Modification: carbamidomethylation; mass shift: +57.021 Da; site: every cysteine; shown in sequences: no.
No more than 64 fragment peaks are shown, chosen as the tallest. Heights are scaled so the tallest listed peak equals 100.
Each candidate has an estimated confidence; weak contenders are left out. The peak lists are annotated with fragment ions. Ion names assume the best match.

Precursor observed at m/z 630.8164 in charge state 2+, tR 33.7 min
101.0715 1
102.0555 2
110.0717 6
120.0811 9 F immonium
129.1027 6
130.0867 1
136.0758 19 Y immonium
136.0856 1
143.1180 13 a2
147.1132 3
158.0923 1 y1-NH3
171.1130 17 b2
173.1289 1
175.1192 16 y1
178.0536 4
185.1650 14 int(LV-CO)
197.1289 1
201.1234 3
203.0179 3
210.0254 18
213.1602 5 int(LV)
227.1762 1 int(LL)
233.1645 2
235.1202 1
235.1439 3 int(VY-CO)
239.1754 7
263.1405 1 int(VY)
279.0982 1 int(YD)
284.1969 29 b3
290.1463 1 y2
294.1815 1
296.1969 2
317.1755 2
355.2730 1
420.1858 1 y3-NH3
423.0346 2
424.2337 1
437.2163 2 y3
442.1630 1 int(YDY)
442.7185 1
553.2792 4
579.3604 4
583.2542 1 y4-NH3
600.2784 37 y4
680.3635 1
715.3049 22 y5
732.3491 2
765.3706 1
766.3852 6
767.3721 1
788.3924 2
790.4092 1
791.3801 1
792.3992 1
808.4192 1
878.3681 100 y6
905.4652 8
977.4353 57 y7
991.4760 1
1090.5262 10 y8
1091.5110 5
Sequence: GLLVYDYFDR (0.99)
Modifications: none; Chemical formula: C60H85N13O17; Theoretical neutral mass: 1259.6186 Da; Share of listed intensity explained: 76%; Backbone bonds with an ion: 8 of 9; Source protein: Oxidoreductase, zincbinding dehydrogenase superfamily protein (ACA1_315630, L8GYF9); Residues: 278-287; Species: Acanthamoeba castellanii; Observed mass: 1259.618 Da; Residues the ladder does not order: G1-L2

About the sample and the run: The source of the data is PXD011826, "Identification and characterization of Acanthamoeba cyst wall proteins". Taxonomy: Acanthamoeba castellanii str. Neff. Sample details: strain: Neff; material: purified mature cyst walls. Digested with trypsin.